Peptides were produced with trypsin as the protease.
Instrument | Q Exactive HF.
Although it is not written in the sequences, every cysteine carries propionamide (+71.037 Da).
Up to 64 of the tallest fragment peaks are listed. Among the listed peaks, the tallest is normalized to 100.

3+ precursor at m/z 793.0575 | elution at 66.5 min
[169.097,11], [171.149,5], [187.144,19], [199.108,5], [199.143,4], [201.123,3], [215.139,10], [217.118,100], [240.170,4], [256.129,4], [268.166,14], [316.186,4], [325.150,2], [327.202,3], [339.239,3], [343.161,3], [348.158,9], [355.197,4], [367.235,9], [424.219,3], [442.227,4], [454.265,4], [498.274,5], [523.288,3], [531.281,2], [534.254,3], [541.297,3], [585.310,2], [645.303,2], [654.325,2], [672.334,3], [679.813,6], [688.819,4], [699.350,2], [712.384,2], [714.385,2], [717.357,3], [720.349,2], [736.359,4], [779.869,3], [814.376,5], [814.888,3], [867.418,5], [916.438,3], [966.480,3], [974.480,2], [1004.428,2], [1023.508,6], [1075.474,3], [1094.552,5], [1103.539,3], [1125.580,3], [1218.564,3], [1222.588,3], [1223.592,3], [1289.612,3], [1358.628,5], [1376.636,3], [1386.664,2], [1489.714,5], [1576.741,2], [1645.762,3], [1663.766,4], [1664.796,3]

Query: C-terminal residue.
T, threonine.

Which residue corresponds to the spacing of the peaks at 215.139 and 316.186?
The gap comes to 101.047. The residue that fits is threonine (T), residue mass 101.048.

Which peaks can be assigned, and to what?
169.097,int PA
171.149,int VV-CO
187.144,a2
199.108,y2-H2O
199.143,int VV
201.123,int SL
215.139,b2
217.118,y2
256.129,int SPA
268.166,int PAV
316.186,b3
343.161,int SSPA
348.158,y3
355.197,int SPAV
367.235,int PAVV
498.274,int PAVVM
531.281,b5
645.303,b11²⁺
679.813,b12-H2O²⁺
688.819,b12²⁺
699.350,b6-H2O
714.385,y7
717.357,b6
736.359,b13-H2O²⁺
779.869,b14-H2O²⁺
916.438,b17²⁺
1103.539,b9
1218.564,b10
1358.628,b12-H2O
1376.636,b12
1489.714,b13
1576.741,b14
1645.762,b15-H2O
1663.766,b15

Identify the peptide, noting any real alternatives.
TITSQWKEEDASLSSPAVVMPT (99%)